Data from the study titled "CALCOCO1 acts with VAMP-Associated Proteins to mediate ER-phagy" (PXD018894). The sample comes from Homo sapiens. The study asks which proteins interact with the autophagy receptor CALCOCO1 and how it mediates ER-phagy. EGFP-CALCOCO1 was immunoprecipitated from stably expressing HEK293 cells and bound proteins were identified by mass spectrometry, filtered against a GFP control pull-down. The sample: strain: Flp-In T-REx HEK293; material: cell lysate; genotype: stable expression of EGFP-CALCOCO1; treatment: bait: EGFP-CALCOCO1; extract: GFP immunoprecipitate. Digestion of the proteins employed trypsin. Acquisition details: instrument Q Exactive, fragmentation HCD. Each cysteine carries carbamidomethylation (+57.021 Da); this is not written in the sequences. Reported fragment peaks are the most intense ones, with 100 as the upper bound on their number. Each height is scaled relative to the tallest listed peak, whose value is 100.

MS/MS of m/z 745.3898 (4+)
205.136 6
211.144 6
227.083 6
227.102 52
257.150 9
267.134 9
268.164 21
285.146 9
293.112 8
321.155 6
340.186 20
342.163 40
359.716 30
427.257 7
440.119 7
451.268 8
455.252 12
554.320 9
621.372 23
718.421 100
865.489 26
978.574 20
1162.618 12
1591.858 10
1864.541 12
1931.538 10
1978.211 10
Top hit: [Acetyl]-LEGLVLTHQQFSSYEPELFPGLIYR
ID confidence: uncertain
Matched peaks: y3 = 451.268; y5 = 621.372; y6 = 718.421; y6^2+ = 359.716; y7 = 865.489; y8 = 978.574; b2 = 285.146; b3 = 342.163; b4 = 455.252; b5 = 554.320; y2-17 = 321.155; b2-18 = 267.134; a2 = 257.150; a4 = 427.257; internal EP = 227.102; internal PGL = 268.164; internal YE = 293.112; internal PEL = 340.186